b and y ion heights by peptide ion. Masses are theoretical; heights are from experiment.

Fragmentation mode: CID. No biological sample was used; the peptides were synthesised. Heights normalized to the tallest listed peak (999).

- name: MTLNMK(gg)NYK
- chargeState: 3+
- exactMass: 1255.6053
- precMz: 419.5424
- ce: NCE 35
> 147.113 <20> <y1>
> 233.095 <80> <b2>
> 310.176 <50> <y2>
> 333.682 <30> <y4++>
> 399.202 <130> <y5++>
> 424.219 <40> <y3>
> 456.224 <100> <y6++>
> 460.222 <40> <b4>
> 512.766 <410> <y7++>
> 555.757 <40> <b8++>
> 563.290 <999> <y8++>
> 591.263 <80> <b5>
> 666.357 <60> <y4>
> 797.397 <20> <y5>
> 911.440 <30> <y6>

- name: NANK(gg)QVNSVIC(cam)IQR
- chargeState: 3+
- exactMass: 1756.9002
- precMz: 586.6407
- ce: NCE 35
> 175.119 <30> <y1>
> 186.087 <50> <b2>
> 271.638 <20> <b4++>
> 288.650 <110> <y4++>
> 300.130 <30> <b3>
> 303.178 <70> <y2>
> 335.667 <10> <b5++>
> 345.192 <220> <y5++>
> 385.201 <60> <b6++>
> 394.726 <60> <y6++>
> 416.262 <140> <y3>
> 438.242 <60> <y7++>
> 442.223 <80> <b7++>
> 485.739 <230> <b8++>
> 495.263 <100> <y8++>
> 535.273 <519> <b9++>
> 542.268 <260> <b4>
> 544.798 <110> <y9++>
> 576.292 <490> <y4>
> 608.827 <50> <y10++>
> 670.327 <100> <b5>
> 671.830 <150> <b11++>
> 689.376 <999> <y5>
> 728.372 <90> <b12++>
> 729.896 <80> <y11++>
> 769.395 <150> <b6>
> 786.917 <430> <y12++>
> 788.445 <170> <y6>
> 792.402 <110> <b13++>
> 875.477 <100> <y7>
> 883.438 <30> <b7>
> 970.470 <20> <b8>
> 989.520 <60> <y8>
> 1069.538 <60> <b9>
> 1182.623 <20> <b10>

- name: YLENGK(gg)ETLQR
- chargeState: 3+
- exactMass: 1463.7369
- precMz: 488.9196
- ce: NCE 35
> 175.119 <40> <y1>
> 259.158 <20> <y4++>
> 277.155 <230> <b2>
> 303.178 <110> <y2>
> 323.680 <10> <y5++>
> 406.197 <60> <b3>
> 410.203 <60> <b6++>
> 416.262 <120> <y3>
> 444.749 <40> <y6++>
> 473.259 <100> <y7++>
> 474.725 <60> <b7++>
> 517.309 <220> <y4>
> 520.240 <30> <b4>
> 525.249 <50> <b8++>
> 530.281 <140> <y8++>
> 577.262 <180> <b5>
> 581.791 <30> <b9++>
> 594.802 <999> <y9++>
> 646.352 <160> <y5>
> 651.344 <140> <y10++>
> 819.400 <20> <b6>

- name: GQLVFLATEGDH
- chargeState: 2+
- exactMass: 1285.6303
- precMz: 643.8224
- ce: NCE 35
> 186.087 <50> <b2>
> 271.104 <30> <y2>
> 299.171 <290> <b3>
> 315.130 <20> <y6++>
> 328.125 <100> <y3>
> 371.672 <10> <y7++>
> 398.240 <260> <b4>
> 445.206 <30> <y8++>
> 457.168 <150> <y4>
> 494.740 <30> <y9++>
> 545.308 <200> <b5>
> 551.282 <120> <y10++>
> 558.215 <480> <y5>
> 615.312 <549> <y11++>
> 629.253 <639> <y6>
> 658.392 <210> <b6>
> 729.429 <280> <b7>
> 742.337 <320> <y7>
> 830.477 <140> <b8>
> 889.405 <999> <y8>
> 959.520 <100> <b9>
> 988.473 <400> <y9>
> 1016.541 <30> <b10>
> 1101.557 <200> <y10>
> 1131.568 <90> <b11>

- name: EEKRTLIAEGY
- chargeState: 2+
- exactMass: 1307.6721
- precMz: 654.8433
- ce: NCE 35
> 239.103 <260> <y2>
> 259.092 <30> <b2>
> 368.145 <100> <y3>
> 379.214 <10> <b6++>
> 387.187 <20> <b3>
> 435.756 <60> <b7++>
> 439.182 <300> <y4>
> 461.753 <90> <y8++>
> 471.274 <70> <b8++>
> 525.801 <999> <y9++>
> 535.796 <410> <b9++>
> 543.289 <70> <b4>
> 552.266 <110> <y5>
> 564.306 <549> <b10++>
> 590.322 <260> <y10++>
> 644.336 <20> <b5>
> 665.350 <20> <y6>
> 757.420 <190> <b6>
> 766.398 <30> <y7>
> 870.504 <839> <b7>
> 922.499 <110> <y8>
> 941.541 <420> <b8>
> 1050.594 <40> <y9>
> 1070.584 <90> <b9>
> 1127.605 <60> <b10>

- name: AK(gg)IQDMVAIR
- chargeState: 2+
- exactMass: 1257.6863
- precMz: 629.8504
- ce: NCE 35
> 288.203 <90> <y2>
> 295.178 <10> <y5++>
> 314.182 <210> <b2>
> 359.240 <350> <y3>
> 401.200 <20> <b6++>
> 416.721 <30> <y7++>
> 427.266 <330> <b3>
> 450.734 <10> <b7++>
> 458.309 <160> <y4>
> 473.263 <20> <y8++>
> 486.253 <20> <b8++>
> 542.795 <80> <b9++>
> 555.325 <80> <b4>
> 589.349 <250> <y5>
> 594.332 <150> <y9++>
> 670.352 <130> <b5>
> 704.376 <250> <y6>
> 801.392 <70> <b6>
> 832.435 <619> <y7>
> 900.461 <230> <b7>
> 945.519 <999> <y8>
> 971.498 <80> <b8>
> 1084.582 <200> <b9>

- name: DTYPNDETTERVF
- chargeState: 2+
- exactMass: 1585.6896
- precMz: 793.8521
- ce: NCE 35
> 265.155 <20> <y2>
> 380.145 <10> <b3>
> 421.256 <60> <y3>
> 550.298 <50> <y4>
> 604.283 <999> <y10++>
> 651.346 <70> <y5>
> 661.778 <130> <b11++>
> 685.815 <619> <y11++>
> 706.268 <30> <b6>
> 711.313 <450> <b12++>
> 736.339 <20> <y12++>
> 752.394 <60> <y6>
> 835.310 <20> <b7>
> 881.436 <50> <y7>
> 936.358 <20> <b8>
> 996.463 <20> <y8>
> 1037.406 <10> <b9>
> 1110.506 <30> <y9>
> 1166.448 <30> <b10>
> 1207.559 <440> <y10>
> 1322.550 <60> <b11>
> 1370.622 <20> <y11>

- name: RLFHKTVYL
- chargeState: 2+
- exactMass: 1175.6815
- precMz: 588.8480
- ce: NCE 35
> 270.192 <10> <b2>
> 277.664 <10> <b4++>
> 295.165 <190> <y2>
> 341.711 <70> <b5++>
> 392.235 <50> <b6++>
> 394.234 <20> <y3>
> 417.261 <80> <b3>
> 441.769 <340> <b7++>
> 495.281 <20> <y4>
> 510.797 <20> <y8++>
> 523.301 <999> <b8++>
> 554.320 <240> <b4>
> 623.376 <50> <y5>
> 682.415 <230> <b5>
> 760.435 <20> <y6>
> 783.462 <70> <b6>
> 882.531 <230> <b7>

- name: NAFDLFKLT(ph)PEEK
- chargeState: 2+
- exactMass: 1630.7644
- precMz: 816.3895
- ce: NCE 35
> 276.155 <150> <y2>
> 333.156 <80> <b3>
> 398.678 <90> <y6++>
> 405.198 <60> <y3>
> 448.183 <80> <b4>
> 462.726 <40> <y7++>
> 475.261 <20> <b8++>
> 502.251 <999> <y4>
> 536.260 <10> <y8++>
> 561.267 <170> <b5>
> 565.768 <10> <b9++>
> 592.802 <110> <y9++>
> 614.294 <80> <b10++>
> 650.315 <340> <y10++>
> 678.815 <70> <b11++>
> 683.265 <250> <y5>
> 708.335 <210> <b6>
> 723.849 <340> <y11++>
> 743.337 <130> <b12++>
> 759.368 <909> <y12++>
> 796.349 <270> <y6>
> 836.430 <120> <b7>
> 924.444 <230> <y7>
> 949.514 <250> <b8>
> 1071.512 <320> <y8>
> 1130.528 <100> <b9>
> 1184.596 <140> <y9>
> 1227.581 <20> <b10>
> 1299.623 <160> <y10>
> 1356.624 <60> <b11>
> 1485.666 <60> <b12>

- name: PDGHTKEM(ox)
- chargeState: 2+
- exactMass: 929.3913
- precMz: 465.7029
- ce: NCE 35
> 166.053 <431> <y1>
> 213.087 <295> <b2>
> 262.623 <45> <y4++>
> 270.108 <91> <b3>
> 295.096 <182> <y2>
> 318.659 <68> <b6++>
> 331.152 <68> <y5++>
> 359.663 <772> <y6++>
> 383.180 <340> <b7++>
> 407.167 <250> <b4>
> 417.177 <409> <y7++>
> 423.191 <250> <y3>
> 508.215 <68> <b5>
> 524.238 <318> <y4>
> 636.310 <999> <b6>
> 661.297 <91> <y5>
> 718.319 <386> <y6>
> 765.353 <363> <b7>
> 833.346 <114> <y7>

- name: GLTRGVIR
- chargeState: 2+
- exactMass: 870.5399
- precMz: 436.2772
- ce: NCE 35
> 171.113 <42> <b2>
> 175.119 <250> <y1>
> 272.160 <28> <b3>
> 288.203 <55> <y2>
> 292.679 <28> <b6++>
> 349.221 <55> <b7++>
> 351.224 <69> <y6++>
> 407.767 <264> <y7++>
> 428.262 <999> <b4>
> 444.293 <166> <y4>
> 485.283 <28> <b5>
> 584.352 <139> <b6>
> 600.394 <28> <y5>
> 697.436 <291> <b7>
> 701.442 <14> <y6>

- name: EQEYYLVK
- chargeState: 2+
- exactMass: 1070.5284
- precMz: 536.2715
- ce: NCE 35
> 246.181 <300> <y2>
> 258.108 <30> <b2>
> 359.265 <819> <y3>
> 387.151 <10> <b3>
> 407.721 <10> <y6++>
> 471.750 <20> <y7++>
> 522.329 <999> <y4>
> 685.392 <430> <y5>
> 814.435 <460> <y6>
> 826.362 <10> <b6>
> 925.430 <20> <b7>